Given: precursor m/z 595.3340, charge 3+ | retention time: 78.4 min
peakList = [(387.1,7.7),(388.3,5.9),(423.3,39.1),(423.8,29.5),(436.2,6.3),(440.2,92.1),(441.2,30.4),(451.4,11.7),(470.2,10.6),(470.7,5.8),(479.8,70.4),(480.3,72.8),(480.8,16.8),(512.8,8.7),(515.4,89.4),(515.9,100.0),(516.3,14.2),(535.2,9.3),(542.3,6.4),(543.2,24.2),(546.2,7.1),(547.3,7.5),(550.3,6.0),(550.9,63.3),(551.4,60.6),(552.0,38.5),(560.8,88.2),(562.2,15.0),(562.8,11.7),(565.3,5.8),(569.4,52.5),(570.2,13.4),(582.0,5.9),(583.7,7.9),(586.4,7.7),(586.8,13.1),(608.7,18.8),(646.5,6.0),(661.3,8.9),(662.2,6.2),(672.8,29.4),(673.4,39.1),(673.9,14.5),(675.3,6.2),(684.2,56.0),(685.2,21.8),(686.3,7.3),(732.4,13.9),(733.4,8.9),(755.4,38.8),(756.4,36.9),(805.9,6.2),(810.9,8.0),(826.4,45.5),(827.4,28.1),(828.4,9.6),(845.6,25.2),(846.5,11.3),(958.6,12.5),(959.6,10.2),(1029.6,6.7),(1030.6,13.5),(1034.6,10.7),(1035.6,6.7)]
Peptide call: (+304.21)-ELGQLLAADEPPAR, 99%
PTMs: a TMTpro tag on the N-terminus | Chemical formula: C72[13C]7H131N19[15N]2O25 | Calculated monoisotopic mass: 1782.9801 Da | Explained intensity: 44% | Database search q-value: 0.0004 | Protein: Putative oxidoreductase (KY5_7111, A0A291QK86) | Species: Streptomyces formicae
Annotation:
y4 440.2
y4 13C 441.2
y9(2+) 470.2
b7(2+) 515.4
b2 547.3
b8(2+) 550.9
y5 569.4
y5 13C 570.2
y11-18(2+) 582.0
b3-18 586.4
b9(2+) 608.7
b10(2+) 672.8
y6 684.2
y6 13C 685.2
b4 732.4
y7 755.4
y8 826.4
y8 13C 827.4
b5 845.6
b5 13C 846.5
b6 958.6
b7 1029.6

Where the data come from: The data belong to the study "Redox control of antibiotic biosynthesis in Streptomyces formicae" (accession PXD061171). The sample analysed here came from Streptomyces formicae. Conditions of this sample: material: whole-cell biomass; medium: SFM agar; time: 5 days growth. Proteolysis: trypsin. Setup: Orbitrap Eclipse, CID. MS2 resolution: low (0.5 m/z tolerance).